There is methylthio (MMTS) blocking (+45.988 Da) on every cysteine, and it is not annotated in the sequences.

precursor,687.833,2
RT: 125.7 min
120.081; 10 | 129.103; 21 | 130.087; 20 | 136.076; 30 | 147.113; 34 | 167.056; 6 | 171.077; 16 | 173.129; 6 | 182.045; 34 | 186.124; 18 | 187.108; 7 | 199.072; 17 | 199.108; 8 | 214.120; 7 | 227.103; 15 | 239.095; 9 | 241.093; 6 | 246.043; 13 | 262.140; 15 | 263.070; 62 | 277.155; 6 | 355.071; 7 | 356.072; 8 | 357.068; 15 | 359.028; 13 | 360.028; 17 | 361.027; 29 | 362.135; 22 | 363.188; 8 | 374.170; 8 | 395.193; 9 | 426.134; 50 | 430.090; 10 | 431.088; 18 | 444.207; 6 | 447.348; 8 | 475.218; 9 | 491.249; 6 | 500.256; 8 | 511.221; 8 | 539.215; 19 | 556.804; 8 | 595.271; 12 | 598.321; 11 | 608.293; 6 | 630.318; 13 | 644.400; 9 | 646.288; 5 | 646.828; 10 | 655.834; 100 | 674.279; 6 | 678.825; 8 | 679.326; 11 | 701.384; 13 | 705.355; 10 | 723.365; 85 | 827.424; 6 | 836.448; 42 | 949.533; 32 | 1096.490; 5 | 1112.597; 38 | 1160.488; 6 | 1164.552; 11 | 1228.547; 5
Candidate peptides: unidentified
Measured neutral mass: 1373.651 Da

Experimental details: This sample is of Homo sapiens origin. The study identifies PHF3 as a reader of the phosphorylated RNA polymerase II C-terminal domain and a regulator of transcription and mRNA stability. This dataset maps the PHF3 interactome: FLAG-tagged PHF3 was transiently expressed in HEK293T cells and immunoprecipitated with anti-FLAG beads, with empty-vector immunoprecipitations as controls, across several independent experiments. Experimental condition: strain: HEK293T; material: cells (anti-FLAG immunoprecipitate); time: 48 h after transfection. Protein digestion was performed with trypsin. Mass spectrometer: Q Exactive. Fragmentation method: HCD.